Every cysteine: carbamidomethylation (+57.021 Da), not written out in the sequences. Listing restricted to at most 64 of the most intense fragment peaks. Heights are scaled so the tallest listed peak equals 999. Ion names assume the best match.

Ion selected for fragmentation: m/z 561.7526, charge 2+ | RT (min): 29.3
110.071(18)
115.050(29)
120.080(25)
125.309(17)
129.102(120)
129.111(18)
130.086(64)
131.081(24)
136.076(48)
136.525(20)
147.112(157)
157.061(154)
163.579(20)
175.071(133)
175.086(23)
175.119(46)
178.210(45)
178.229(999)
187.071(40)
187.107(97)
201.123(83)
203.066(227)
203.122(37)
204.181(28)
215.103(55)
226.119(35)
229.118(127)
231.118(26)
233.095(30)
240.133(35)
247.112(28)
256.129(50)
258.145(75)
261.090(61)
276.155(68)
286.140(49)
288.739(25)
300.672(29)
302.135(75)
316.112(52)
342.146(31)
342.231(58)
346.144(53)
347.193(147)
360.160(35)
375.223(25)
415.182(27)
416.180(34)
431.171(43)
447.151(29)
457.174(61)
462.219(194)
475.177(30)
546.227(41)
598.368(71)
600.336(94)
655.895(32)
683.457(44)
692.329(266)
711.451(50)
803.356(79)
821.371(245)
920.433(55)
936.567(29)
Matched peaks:
147.11,y1 +K
276.16,y2 +E
347.19,y3 +A
462.22,y4 +D
692.33,y6 +MV
821.37,y7 +E
920.43,y8 +V
203.07,b2 +SD
302.14,b3 +V
129.10,y1-H2O
130.09,y1-NH3
258.15,y2-H2O
803.36,y7-H2O
175.07,a2
286.14,int. VDA
316.11,int. DAE
342.15,int. VEM-H2O
346.14,int. MVD
360.16,int. VEM
415.18,int. VDAE
Top candidate: SDVEMVDAEK
Confidence: firm, 99%
Explained intensity: 43% | Backbone bonds with an ion: 7 of 9 | Measured neutral mass: 1121.491 Da | Specificity: one end was not made by the enzyme | Residues whose order the peaks leave open: S1-D2, M5-V6

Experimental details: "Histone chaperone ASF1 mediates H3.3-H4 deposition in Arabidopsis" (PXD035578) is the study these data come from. This one is from Arabidopsis thaliana. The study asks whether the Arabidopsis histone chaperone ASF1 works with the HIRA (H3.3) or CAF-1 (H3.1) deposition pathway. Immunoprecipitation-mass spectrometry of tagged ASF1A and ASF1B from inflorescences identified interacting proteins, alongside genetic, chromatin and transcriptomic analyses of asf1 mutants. Experimental condition: strain: Col-0; method: IP-MS, 140 min gradient, Orbitrap. The protease here was trypsin. Precursors were fragmented using HCD.